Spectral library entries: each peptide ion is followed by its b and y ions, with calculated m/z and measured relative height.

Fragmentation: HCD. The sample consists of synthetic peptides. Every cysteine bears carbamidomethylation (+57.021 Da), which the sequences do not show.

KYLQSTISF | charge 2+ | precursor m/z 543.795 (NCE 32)
166.086	100	y1
253.118	90	y2
267.158	1	b4++
292.166	3	b2
361.198	2	b6++
366.202	2	y3
405.250	9	b3
461.256	3	b8++
533.308	6	b4
620.340	6	b5
721.388	24	b6
834.472	24	b7
921.504	11	b8

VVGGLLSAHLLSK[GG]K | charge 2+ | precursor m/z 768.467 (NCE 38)
147.113	45	y1
199.144	59	b2
256.166	10	b3
313.187	32	b4
389.251	54	y2
426.271	10	b5
476.283	90	y3
499.293	22	y8++
555.835	17	y9++
589.367	85	y4
640.888	13	y11++
669.399	23	y12++
697.424	7	b8
702.451	73	y5
718.933	12	y13++
834.483	28	b9
839.510	73	y6
910.547	44	y7
947.567	12	b10
997.579	100	y8
1060.651	8	b11
1110.663	46	y9
1223.747	13	y10
1280.769	8	y11
1337.790	61	y12

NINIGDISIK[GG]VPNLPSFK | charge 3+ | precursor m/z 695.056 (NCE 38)
147.113	4	y1
228.134	44	b2
294.181	9	y2
342.177	20	b3
381.213	7	y3
401.727	6	y7++
455.261	2	b4
478.266	70	y4
572.330	1	y9++
591.350	12	y5
627.310	2	b6
628.872	1	y10++
705.393	6	y6
740.394	1	b7
786.443	2	y13++
802.446	100	y7
803.452	32	b14++
901.514	21	y8
940.510	1	b9
1143.652	11	y9
1256.736	3	y10
1343.768	6	y11

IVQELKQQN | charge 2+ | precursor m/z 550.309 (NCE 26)
133.061	32	y1
213.160	73	b2
261.119	9	y2
315.682	3	y5++
341.218	29	b3
389.178	10	y3
420.253	2	b7++
444.233	50	y7++
470.261	25	b4
484.282	6	b8++
493.767	17	y8++
517.273	47	y4
583.345	12	b5
630.357	43	y5
711.440	3	b6
759.400	71	y6
839.499	11	b7
887.458	100	y7
967.557	17	b8
986.527	16	y8

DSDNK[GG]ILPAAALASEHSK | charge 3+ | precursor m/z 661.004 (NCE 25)
147.113	4	y1
203.066	6	b2
234.145	7	y2
371.204	8	y3
386.203	11	y7++
394.183	6	b6++
421.722	15	y8++
450.725	7	b7++
457.241	12	y9++
499.251	9	b8++
500.246	7	y4
534.770	17	b9++
541.285	98	y11++
570.288	40	b10++
587.278	47	y5
597.828	25	y12++
605.807	34	b11++
654.370	22	y13++
658.315	100	y6
662.349	10	b12++
674.274	17	b5
771.400	56	y7
775.438	7	y14++
787.358	46	b6
832.460	5	y15++
842.437	42	y8
889.973	12	y16++
900.442	74	b7
913.474	29	y9
933.489	5	y17++
984.511	14	y10
1068.532	8	b9
1081.564	57	y11
1139.569	13	b10
1194.648	4	y12
1210.606	23	b11

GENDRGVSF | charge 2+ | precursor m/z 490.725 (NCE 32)
166.086	100	y1
187.071	25	b2
253.118	84	y2
565.309	8	y5
572.242	7	b5
629.264	17	b6
680.336	15	y6
728.332	72	b7
794.379	83	y7
815.364	41	b8

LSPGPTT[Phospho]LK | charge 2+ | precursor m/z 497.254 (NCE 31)
147.113	17	y1
201.123	28	b2
260.197	12	y2
320.159	8	y5++
397.196	100	y7++
440.712	7	y8++
441.211	6	y3
542.259	2	y4
639.311	19	y5
696.333	31	y6
793.386	44	y7
880.418	3	y8

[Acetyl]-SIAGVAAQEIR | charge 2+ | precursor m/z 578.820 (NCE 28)
175.119	13	y1
243.134	30	b2
288.203	10	y2
314.171	48	b3
344.193	2	y6++
371.193	84	b4
393.727	3	y7++
417.246	8	y3
457.756	5	y9++
470.261	31	b5
514.298	2	y10++
541.298	14	b6
545.304	21	y4
612.335	5	b7
616.341	48	y5
687.378	100	y6
786.447	21	y7
843.468	92	y8
869.436	2	b9
914.505	31	y9

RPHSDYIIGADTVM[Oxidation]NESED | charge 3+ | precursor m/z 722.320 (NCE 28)
134.045	25	y1
254.161	35	b2
263.087	12	y2
297.143	6	b5++
350.119	15	y3
378.675	34	b6++
435.217	51	b7++
479.162	2	y4
491.759	23	b8++
520.270	37	b9++
555.788	14	b10++
613.302	15	b11++
663.826	30	b12++
713.360	23	b13++
740.240	14	y6
756.342	58	b6
786.877	25	b14++
843.899	11	b15++
869.426	100	b7
908.420	30	b16++
951.936	14	b17++
982.510	30	b8
1016.457	5	b18++
1039.532	9	b9
1110.569	10	b10
1183.442	8	y11
1225.596	7	b11
1326.644	4	b12
1425.712	7	b13

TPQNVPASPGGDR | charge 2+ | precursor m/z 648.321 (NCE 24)
441.209	11	b4
501.242	7	y5
540.278	57	b5
549.270	7	y11++
588.274	4	y6
597.797	14	y12++
756.363	100	y8
855.432	7	y9
969.475	7	y10